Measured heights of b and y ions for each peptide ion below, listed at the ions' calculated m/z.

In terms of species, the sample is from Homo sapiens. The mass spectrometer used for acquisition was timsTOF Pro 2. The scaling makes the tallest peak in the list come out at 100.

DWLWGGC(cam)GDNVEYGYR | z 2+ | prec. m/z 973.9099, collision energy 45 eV
302.11=100 "b2"
687.31=59 "y5"
415.20=58 "b3"
900.42=57 "y7"
395.20=51 "y3"
601.28=41 "b4"
1645.71=32 "y14"
558.27=32 "y4"
715.32=25 "b6"
786.38=25 "y6"
932.37=25 "b8"
1532.62=24 "y13"
1346.54=19 "y12"
658.30=17 "b5"

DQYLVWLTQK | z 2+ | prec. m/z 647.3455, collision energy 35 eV
675.38=100 "y5"
774.45=62 "y6"
376.22=48 "y3"
407.16=41 "b3"
244.09=38 "b2"
520.24=37 "b4"
619.31=36 "b5"
489.30=33 "y4"
1050.60=31 "y8"
887.53=21 "y7"
918.47=20 "b7"

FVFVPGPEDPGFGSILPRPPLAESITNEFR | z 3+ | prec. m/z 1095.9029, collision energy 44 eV
394.21=100 "b3"
1397.21=74 "y26^2+"
1207.13=47 "y22^2+"
590.33=43 "b5"
322.19=38 "y2"
1149.62=31 "y21^2+"
493.28=29 "b4"
666.32=25 "y5"

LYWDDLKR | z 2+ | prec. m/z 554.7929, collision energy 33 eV
832.43=100 "y6"
995.49=49 "y7"
646.35=45 "y5"
531.32=23 "y4"
303.21=22 "y2"
416.30=17 "y3"
277.15=14 "b2"
693.29=13 "b5"
463.23=8 "b3"

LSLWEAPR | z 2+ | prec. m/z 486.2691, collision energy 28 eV
472.25=100 "y4"
658.33=99 "y5"
500.29=74 "b4"
343.21=73 "y3"
858.45=53 "y7"
771.41=41 "y6"
629.33=38 "b5"

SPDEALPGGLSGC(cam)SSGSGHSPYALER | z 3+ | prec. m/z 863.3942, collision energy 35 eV
613.28=100 "b6"
939.92=83 "y19^2+"
988.45=41 "y20^2+"
1116.54=36 "y10"
937.46=29 "b10"
1328.58=25 "b14"
748.40=25 "y6"
500.20=21 "b5"

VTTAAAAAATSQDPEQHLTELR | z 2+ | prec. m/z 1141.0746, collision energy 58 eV
1237.62=100 "y10"
586.32=61 "b7"
302.17=61 "b3"
444.25=60 "b5"
515.28=58 "b6"
657.36=53 "b8"
1159.56=49 "b13"
1025.54=48 "y8"
1365.68=44 "y11"
728.39=39 "b9"
1695.83=38 "y15"
896.49=36 "y7"
1624.79=36 "y14"
768.44=35 "y6"
518.29=30 "y4"
1122.59=29 "y9"
916.47=19 "b11"

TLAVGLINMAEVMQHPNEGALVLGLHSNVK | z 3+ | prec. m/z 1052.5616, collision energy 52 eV
483.79=100 "y9^2+"
1357.71=99 "y25^2+"
668.43=81 "b7"
774.43=73 "y15^2+"
584.32=73 "y5"
286.18=71 "b3"
910.46=69 "b17^2+"
972.51=67 "y18^2+"
442.27=61 "b5"
754.42=55 "y7"
1086.57=52 "y20^2+"
1022.04=51 "y19^2+"
555.35=49 "b6"
1547.85=49 "y15"
1301.17=42 "y24^2+"
1435.75=41 "y27^2+"
447.26=37 "y4"
966.57=36 "y9"
1150.69=35 "y11"
1122.08=33 "y21^2+"
1386.22=32 "y26^2+"
1471.27=28 "y28^2+"
1207.72=6 "y12"

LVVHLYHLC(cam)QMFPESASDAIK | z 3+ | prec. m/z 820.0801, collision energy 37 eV
697.86=100 "b11^2+"
917.46=70 "y9"
820.40=50 "y8"
867.40=48 "y15^2+"
1074.01=48 "y18^2+"
975.58=47 "b8"
632.34=45 "b10^2+"
488.29=42 "b8^2+"
948.93=39 "y16^2+"
691.36=38 "y7"
604.33=38 "y6"
1064.50=37 "b18^2+"
532.77=36 "y10^2+"
771.39=36 "b12^2+"
1006.99=36 "b17^2+"
568.31=36 "b9^2+"
459.23=35 "y9^2+"
862.49=31 "b7"
446.26=30 "y4"
1005.48=28 "y17^2+"
1123.54=27 "y19^2+"
562.37=27 "b5"
1173.07=25 "y20^2+"
742.33=24 "y13^2+"
1135.61=22 "b9"
725.43=21 "b6"
1064.53=21 "y10"
331.23=20 "y3"
963.47=20 "b16^2+"
431.75=19 "b7^2+"
449.29=14 "b4"
1483.66=12 "y13"
1195.57=9 "y11"